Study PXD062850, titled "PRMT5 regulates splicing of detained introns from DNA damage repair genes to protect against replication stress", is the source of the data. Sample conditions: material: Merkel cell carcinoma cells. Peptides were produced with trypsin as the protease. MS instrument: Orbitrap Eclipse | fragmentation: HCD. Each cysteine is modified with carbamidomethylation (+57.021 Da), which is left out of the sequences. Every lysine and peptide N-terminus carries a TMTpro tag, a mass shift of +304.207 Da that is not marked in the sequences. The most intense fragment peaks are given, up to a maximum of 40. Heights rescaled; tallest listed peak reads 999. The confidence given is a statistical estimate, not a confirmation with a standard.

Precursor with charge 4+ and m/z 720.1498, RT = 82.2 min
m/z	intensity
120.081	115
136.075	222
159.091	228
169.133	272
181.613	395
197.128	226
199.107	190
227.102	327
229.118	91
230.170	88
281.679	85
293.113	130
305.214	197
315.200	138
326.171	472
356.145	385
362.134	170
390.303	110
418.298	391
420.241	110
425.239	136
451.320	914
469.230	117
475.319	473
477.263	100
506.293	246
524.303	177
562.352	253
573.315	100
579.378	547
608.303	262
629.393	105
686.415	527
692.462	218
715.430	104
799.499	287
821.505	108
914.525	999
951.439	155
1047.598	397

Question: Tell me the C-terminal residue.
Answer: The residue is lysine (K).

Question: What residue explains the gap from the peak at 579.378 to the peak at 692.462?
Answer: The distance between the peaks is 113.084, which fits the residue mass of leucine or isoleucine (L/I), 113.084.

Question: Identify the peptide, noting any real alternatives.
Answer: LGPGGLDPVEVYESLPEELQK
ID confidence: 99%

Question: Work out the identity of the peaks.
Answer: imm. Y (136.08), int. PV-CO (169.13), int. PV (197.13), int. PE-CO (199.11), int. PE (227.10), int. LD (229.12), y2-NH3(2+) (281.68), int. YE (293.11), whole tag (305.21), int. LDP (326.17), int. PEE (356.15), a1 (390.30), b1 (418.30), int. LDPV (425.24), y1 (451.32), int. LPEE (469.23), b2 (475.32), y6(2+) (524.30), y2-NH3 (562.35), y2 (579.38), b4 (629.39), b5 (686.42), y3 (692.46), b6 (799.50), y4 (821.51), b7 (914.53), y6 (1047.60)

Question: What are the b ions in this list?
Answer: b1, b2, b4, b5, b6 and b7.

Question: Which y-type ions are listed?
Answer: y1, y2, y3, y4 and y6.